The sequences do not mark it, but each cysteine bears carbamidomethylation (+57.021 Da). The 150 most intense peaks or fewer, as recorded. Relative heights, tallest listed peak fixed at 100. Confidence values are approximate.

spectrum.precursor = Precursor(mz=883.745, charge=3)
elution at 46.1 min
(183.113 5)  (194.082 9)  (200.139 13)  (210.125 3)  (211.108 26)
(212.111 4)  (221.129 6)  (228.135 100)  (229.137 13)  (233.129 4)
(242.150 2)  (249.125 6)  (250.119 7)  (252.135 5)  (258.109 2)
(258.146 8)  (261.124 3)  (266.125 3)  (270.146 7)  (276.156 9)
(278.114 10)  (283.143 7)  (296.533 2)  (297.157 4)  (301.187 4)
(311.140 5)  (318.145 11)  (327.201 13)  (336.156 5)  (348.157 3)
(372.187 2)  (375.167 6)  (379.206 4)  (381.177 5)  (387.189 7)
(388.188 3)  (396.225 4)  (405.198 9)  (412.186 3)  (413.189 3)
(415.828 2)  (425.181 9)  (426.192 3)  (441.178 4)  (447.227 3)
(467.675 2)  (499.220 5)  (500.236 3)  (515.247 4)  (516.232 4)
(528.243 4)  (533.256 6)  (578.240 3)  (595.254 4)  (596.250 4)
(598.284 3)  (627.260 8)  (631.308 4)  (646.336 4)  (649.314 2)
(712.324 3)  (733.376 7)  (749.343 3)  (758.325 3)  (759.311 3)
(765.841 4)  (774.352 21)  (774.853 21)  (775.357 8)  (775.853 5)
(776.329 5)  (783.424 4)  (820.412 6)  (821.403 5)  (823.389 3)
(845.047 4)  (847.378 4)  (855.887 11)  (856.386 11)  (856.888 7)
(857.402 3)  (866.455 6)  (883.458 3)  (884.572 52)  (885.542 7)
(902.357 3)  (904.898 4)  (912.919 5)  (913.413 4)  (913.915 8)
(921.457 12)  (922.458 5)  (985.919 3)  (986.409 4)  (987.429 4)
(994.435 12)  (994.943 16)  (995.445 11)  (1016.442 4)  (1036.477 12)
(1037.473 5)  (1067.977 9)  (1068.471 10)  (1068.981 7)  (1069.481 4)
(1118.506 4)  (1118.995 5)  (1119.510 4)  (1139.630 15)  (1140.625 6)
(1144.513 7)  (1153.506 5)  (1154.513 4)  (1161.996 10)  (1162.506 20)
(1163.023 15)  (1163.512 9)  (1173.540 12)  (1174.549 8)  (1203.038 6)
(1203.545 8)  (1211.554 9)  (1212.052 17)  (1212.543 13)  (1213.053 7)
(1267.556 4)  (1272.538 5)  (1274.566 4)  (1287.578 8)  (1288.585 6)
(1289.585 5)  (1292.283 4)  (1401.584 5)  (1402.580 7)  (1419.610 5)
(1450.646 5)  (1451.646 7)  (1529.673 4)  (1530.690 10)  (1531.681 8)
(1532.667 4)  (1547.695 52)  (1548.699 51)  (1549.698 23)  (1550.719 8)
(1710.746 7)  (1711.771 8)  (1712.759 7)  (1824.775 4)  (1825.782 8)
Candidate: VQVSTFYNYPYNHDTSSLQEEK
Assignment confidence: very strong, 99%
Competing matches: none close
Mods: none
Formula: C118H169N29O41
Bonds covered: 19 of 21
Observed mass: 2648.213 Da
Fragment annotation: 200.139 (a2+), 210.125 (b2-H2O+), 211.108 (b2-NH3+), 212.111 (b2-NH3+ isotope), 221.129 (int(TF-CO)), 228.135 (b2+), 229.137 (b2+ isotope), 233.129 (int(YP-CO)), 242.150 (int(LQ)), 249.125 (int(TF)), 250.119 (int(YN-CO)), 258.109 (int(QE)), 258.146 (y2-H2O+), 261.124 (int(YP)), 276.156 (y2+), 278.114 (int(YN)), 283.143 (int(FY-CO)), 311.140 (int(FY)), 318.145 (int(STF-H2O)), 327.201 (b3+), 336.156 (int(STF)), 375.167 (int(NYP)), 387.189 (y3-H2O+), 396.225 (b4-H2O+), 405.198 (y3+), 412.186 (int(TFY)), 425.181 (int(FYN)), 441.178 (int(YNY)), 499.220 (int(STFY)), 500.236 (int(LQEE)), 515.247 (y4-H2O+), 516.232 (y4-NH3+), 533.256 (y4+), 646.336 (y5+), 733.376 (y6+), 765.841 (y13-NH3++), 774.352 (y13++), 774.853 (y13++ isotope), 775.357 (y13++ 2nd isotope), 775.853 (y13++ 3rd isotope), 820.412 (y7+), 847.378 (y14-NH3++), 855.887 (y14++), 856.386 (y14++ isotope), 856.888 (y14++ 2nd isotope), 912.919 (y15++), 913.413 (y15++ isotope), 913.915 (y15++ 2nd isotope), 921.457 (y8+), 922.458 (y8+ isotope), 985.919 (y16-NH3++), 994.435 (y16++), 994.943 (y16++ isotope), 995.445 (y16++ 2nd isotope), 1036.477 (y9+), 1037.473 (y9+ isotope), 1067.977 (y17++), 1068.471 (y17++ isotope), 1068.981 (y17++ 2nd isotope), 1069.481 (y17++ 3rd isotope), 1118.506 (y18++), 1153.506 (y19-NH3++), 1161.996 (y19++), 1162.506 (y19++ isotope), 1173.540 (y10+), 1174.549 (y10+ isotope), 1203.038 (y20-NH3++), 1203.545 (y20-NH3++ isotope), 1211.554 (y20++), 1212.052 (y20++ isotope), 1287.578 (y11+), 1288.585 (y11+ isotope), 1289.585 (y11+ 2nd isotope), 1450.646 (y12+), 1451.646 (y12+ isotope), 1529.673 (y13-H2O+), 1530.690 (y13-NH3+), 1531.681 (y13-NH3+ isotope), 1547.695 (y13+), 1548.699 (y13+ isotope), 1549.698 (y13+ 2nd isotope), 1710.746 (y14+), 1711.771 (b14-NH3+), 1824.775 (y15+), 1825.782 (y15+ isotope)

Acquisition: Enzyme: trypsin. MS2 fragmentation method: HCD.